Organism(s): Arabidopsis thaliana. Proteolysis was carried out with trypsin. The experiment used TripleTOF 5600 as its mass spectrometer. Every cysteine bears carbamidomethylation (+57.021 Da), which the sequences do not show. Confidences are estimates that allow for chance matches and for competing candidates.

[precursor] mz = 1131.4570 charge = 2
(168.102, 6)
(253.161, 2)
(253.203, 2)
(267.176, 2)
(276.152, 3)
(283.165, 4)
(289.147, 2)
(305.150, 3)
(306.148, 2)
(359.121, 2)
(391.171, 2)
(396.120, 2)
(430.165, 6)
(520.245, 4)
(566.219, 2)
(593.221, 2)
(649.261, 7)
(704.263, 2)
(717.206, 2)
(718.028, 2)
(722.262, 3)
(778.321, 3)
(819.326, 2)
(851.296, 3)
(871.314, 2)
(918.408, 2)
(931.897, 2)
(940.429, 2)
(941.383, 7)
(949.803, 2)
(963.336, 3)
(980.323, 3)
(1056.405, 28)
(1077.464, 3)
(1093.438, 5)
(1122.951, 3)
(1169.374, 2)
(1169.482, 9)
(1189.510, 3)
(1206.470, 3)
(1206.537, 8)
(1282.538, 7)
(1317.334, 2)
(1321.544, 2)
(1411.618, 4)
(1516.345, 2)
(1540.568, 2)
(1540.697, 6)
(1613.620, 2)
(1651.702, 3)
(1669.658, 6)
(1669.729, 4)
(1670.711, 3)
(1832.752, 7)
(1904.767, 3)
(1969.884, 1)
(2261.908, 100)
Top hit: DNEAYEEELLDYEEEDEK, almost certain, 99%
Chemical formula: C95H136N20O44; Monoisotopic mass: 2260.9019 Da; Error: -1.1 ppm; Bond coverage: 11 of 17; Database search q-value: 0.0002; Residues the ladder does not order: D1-E3, E8-L9, E14-D16, E17-K18
Peaks accounted for: 2261.908: p, 1056.405: y8, 1169.482: y9, 1206.537: b10, 649.261: y5, 1832.752: y14, 941.383: y7, 430.165: b4, 1093.438: b9, 1411.618: y11, 1669.729: y13, 778.321: y6, 276.152: y2, 1189.510: b10-NH3, 722.262: b6, 851.296: b7, 963.336: b8-NH3, 1122.951: p-NH3^2, 1651.702: y13-H2O, 359.121: b3, 593.221: b5, 704.263: b6-H2O, 1321.544: b11, 1613.620: b13